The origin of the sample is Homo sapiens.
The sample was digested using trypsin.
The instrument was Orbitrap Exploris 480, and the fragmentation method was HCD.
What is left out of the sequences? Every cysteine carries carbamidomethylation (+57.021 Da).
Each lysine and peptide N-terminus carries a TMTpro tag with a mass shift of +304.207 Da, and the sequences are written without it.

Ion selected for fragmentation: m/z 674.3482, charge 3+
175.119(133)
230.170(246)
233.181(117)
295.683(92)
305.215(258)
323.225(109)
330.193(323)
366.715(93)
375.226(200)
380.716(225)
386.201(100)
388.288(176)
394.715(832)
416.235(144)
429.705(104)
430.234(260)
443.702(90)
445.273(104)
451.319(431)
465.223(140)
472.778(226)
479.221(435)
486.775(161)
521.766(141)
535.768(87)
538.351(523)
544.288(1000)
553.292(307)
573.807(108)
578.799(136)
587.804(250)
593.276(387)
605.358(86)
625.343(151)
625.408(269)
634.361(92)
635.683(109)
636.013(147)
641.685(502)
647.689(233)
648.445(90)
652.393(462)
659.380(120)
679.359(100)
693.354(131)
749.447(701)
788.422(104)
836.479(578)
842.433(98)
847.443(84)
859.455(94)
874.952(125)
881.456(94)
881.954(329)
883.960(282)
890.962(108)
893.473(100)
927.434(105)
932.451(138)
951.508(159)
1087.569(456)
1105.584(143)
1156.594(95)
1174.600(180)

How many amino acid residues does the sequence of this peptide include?
12 residues long.

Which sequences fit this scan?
{"RES(ph)EALDSPNSK": 0.99}

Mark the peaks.
y1: 451.319
y2: 538.351
y3: 652.393
y4: 749.447
y4(2+): 375.226
y5: 836.479
y6: 951.508
b2(2+): 295.683
b4(2+): 443.702
b5(2+): 479.221
b6(2+): 535.768
b7(2+): 593.276
y4-17(2+): 366.715
b3-98: 659.380
b3-98(2+): 330.193
b4-98: 788.422
b4-98(2+): 394.715
b5-98: 859.455
b5-98(2+): 430.234
b6-98(2+): 486.775
b7-98: 1087.569
b7-98(2+): 544.288
b8-98: 1174.600
b8-98(2+): 587.804
b10-98(2+): 693.354
prec-98(3+): 641.685
whole tag: 305.215

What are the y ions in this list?
y1, y2, y3, y4, y5 and y6.

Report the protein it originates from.
Ataxin-1-like (ATXN1L, P0C7T5), residues 282 to 293.

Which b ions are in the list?
b2, b4, b5, b6 and b7.

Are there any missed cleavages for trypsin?
1 left uncut: after R1.